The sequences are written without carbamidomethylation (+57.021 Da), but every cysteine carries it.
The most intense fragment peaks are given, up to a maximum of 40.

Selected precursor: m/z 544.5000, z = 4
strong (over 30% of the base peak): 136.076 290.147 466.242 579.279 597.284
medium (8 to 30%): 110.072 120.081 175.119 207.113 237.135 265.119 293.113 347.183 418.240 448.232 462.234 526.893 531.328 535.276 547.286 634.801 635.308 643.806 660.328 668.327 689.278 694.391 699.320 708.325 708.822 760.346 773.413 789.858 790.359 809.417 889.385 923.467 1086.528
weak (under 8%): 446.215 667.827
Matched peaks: {"175.119": "y1 +R", "290.147": "y2 +D", "418.240": "y3 +K", "531.328": "y4 +L", "694.391": "y5 +Y", "809.417": "y6 +D", "923.467": "y7 +N", "462.234": "y7^2+", "1086.528": "y8 +Y", "579.279": "y9^2+ +A", "643.806": "y10^2+ +E", "708.325": "y11^2+ +E", "789.858": "y12^2+ +Y", "237.135": "b2 +HV", "466.242": "b4 +QT", "597.284": "b5 +M", "760.346": "b6 +Y", "889.385": "b7 +E", "634.801": "y10-18^2+", "699.320": "y11-18^2+", "347.183": "b3-18", "448.232": "b4-18", "265.119": "internal YE-28", "293.113": "internal YE", "110.072": "imm. H", "136.076": "imm. Y", "635.308": "y10-18^2+ 13C", "708.822": "y11^2+ 13C", "790.359": "y12^2+ 13C"}
Candidate peptides:
* HVQTMYEEAYNDYLKDR (high)
Mods: none; Monoisotopic mass: 2173.9739 Da; Precursor mass error: -1.4 ppm; Protein's organism: Homo sapiens; Observed mass: 2173.971 Da; Residues whose order the peaks leave open: H1-V2, Q3-T4

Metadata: Material from Homo sapiens was analysed. The peptides result from digestion with trypsin. How were the ions fragmented? By HCD.